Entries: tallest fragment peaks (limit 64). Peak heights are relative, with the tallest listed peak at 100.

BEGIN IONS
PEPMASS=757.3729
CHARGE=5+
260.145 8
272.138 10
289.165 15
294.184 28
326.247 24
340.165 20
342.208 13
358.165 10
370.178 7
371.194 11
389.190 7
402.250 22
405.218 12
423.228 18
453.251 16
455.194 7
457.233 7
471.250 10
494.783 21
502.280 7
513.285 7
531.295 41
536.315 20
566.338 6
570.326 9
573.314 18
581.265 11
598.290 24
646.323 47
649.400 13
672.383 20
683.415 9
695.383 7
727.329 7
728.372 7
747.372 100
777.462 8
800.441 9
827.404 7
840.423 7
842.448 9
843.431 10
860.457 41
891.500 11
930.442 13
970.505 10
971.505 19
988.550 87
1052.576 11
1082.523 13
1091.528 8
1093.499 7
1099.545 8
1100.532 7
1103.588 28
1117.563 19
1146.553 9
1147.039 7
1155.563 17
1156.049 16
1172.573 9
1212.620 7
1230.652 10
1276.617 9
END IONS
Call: MKELAVQSGN[+0.9840]GTYSDADRGSIQIEIEQLTDEINR as its M+1 isotope 0.75; alternatively MKELAVQSGN[+0.9840]GTYSDADRGSIQ[+0.9840]IEIEQLTDEINR 0.15
The 1 Da shift has two readings: isotope or deamidation.
Precursor neutral mass: 3781.828 Da (M+1 peak)
Marked peaks, assuming the first: [(747.37, "y6+"), (646.32, "y5+"), (860.46, "y7+"), (531.30, "y4+"), (402.25, "y3+"), (672.38, "b6+"), (1117.56, "y9+"), (971.51, "y8-H2O+ M+1"), (573.31, "b5+"), (1155.56, "b22++"), (1156.05, "b22++ M+1"), (289.17, "y2+"), (1082.52, "b21-H2O++"), (371.19, "internal QIE"), (1230.65, "y10+"), (970.51, "y8-H2O+"), (843.43, "y7-NH3+"), (358.17, "internal DEI"), (272.14, "y2-NH3+"), (842.45, "y7-H2O+"), (1146.55, "b22-H2O++"), (1276.62, "b24++"), (800.44, "b7+"), (260.15, "b2+"), (1091.53, "b21++"), (1147.04, "b22-NH3++"), (389.19, "b3+"), (513.29, "y4-H2O+"), (728.37, "y12-NH3++"), (502.28, "b4+"), (1100.53, "y9-NH3+")]

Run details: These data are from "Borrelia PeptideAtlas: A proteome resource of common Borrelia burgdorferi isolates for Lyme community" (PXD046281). Sample: Borreliella burgdorferi.